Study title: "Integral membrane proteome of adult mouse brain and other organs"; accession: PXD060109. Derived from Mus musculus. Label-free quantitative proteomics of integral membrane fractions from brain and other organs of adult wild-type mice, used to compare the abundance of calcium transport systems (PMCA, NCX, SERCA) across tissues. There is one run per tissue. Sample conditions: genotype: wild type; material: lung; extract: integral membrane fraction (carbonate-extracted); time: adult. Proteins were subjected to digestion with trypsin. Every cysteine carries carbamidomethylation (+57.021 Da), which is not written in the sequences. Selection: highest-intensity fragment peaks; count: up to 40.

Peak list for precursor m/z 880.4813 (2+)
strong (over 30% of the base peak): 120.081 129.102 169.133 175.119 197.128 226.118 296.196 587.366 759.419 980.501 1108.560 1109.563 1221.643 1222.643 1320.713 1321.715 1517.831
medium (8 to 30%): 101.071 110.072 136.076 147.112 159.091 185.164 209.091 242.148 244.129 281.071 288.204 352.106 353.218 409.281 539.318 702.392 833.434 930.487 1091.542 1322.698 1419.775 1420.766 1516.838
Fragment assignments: 175.119 [y1] | 288.204 [y2] | 587.366 [y4] | 702.392 [y5] | 833.434 [y6] | 980.501 [y7] | 1108.560 [y8] | 1221.643 [y9] | 1320.713 [y10] | 1419.775 [y11] | 1516.838 [y12] | 244.129 [b2] | 539.318 [b5] | 1091.542 [y8-NH3] | 226.118 [b2-H2O] | 296.196 [internal PVV] | 409.281 [internal PVVL] | 101.071 [Q immonium] | 120.081 [F immonium] | 159.091 [W immonium] | 1109.563 [y8 iso1] | 1222.643 [y9 iso1] | 1321.715 [y10 iso1]
Peptide matches: {"DKPVVLQFMDWILR": "98%"}
Mods: none
Chemical formula: C83H130N20O20S
Intensity explained: 63%
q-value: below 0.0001
Protein match: Urea transporter 1 (Slc14a1, Q8VHL0)
Location: 46-59
Species: Mus musculus
Observed mass: 1758.948 Da
Order not shown by the fragments: D1-K2, W11-I12